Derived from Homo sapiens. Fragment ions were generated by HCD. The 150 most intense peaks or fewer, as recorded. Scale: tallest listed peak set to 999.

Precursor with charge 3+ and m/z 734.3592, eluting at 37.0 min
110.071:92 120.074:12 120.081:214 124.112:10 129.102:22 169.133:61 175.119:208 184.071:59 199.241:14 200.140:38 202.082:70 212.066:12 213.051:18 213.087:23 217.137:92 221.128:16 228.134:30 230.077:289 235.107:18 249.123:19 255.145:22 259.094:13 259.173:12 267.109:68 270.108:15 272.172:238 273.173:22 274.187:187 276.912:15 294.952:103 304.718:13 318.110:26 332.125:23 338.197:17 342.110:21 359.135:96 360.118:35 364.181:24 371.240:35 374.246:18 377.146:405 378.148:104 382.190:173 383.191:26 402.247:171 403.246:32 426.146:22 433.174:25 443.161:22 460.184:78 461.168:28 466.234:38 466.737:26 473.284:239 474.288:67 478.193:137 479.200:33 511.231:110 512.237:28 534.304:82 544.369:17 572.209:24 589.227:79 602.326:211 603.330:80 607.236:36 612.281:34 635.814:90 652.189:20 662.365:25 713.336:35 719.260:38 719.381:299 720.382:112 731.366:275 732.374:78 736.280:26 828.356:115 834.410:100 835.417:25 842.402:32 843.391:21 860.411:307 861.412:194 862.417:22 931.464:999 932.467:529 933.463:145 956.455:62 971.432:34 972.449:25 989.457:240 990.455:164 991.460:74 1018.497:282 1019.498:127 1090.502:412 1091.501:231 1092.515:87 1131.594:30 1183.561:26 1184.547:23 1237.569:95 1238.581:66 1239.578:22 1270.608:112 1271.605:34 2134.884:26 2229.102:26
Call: LMHETTDKNLSPDGQYVPR, 99%
Theoretical neutral mass: 2200.0583 Da | Explained intensity: 44% | Cleavages seen: 16 of 18 | Organism: Homo sapiens
Assignments:
mz,ion
175.119,y1 +R
272.172,y2 +P
371.240,y3 +V
534.304,y4 +Y
662.365,y5 +Q
719.381,y6 +G
834.410,y7 +D
931.464,y8 +P
466.234,y8 2+
1018.497,y9 +S
1131.594,y10 +L
382.190,b3 +LMH
511.231,b4 +E
612.281,b5 +T
713.336,b6 +T
828.356,b7 +D
956.455,b8 +K
1183.561,b10 +NL
1270.608,b11 +S
635.814,b11 2+
255.145,y2-NH3
364.181,b3-H2O
217.137,a2
200.140,int(NL-CO)
213.087,int(PD)
228.134,int(NL)
267.109,int(HE)
270.108,int(PDG)
110.071,immonium H
273.173,y2 13C
383.191,b3 13C
466.737,y8 2+ 13C
512.237,b4 13C
720.382,y6 13C
835.417,y7 13C
932.467,y8 13C
933.463,y8 13C2
1019.498,y9 13C
1271.605,b11 13C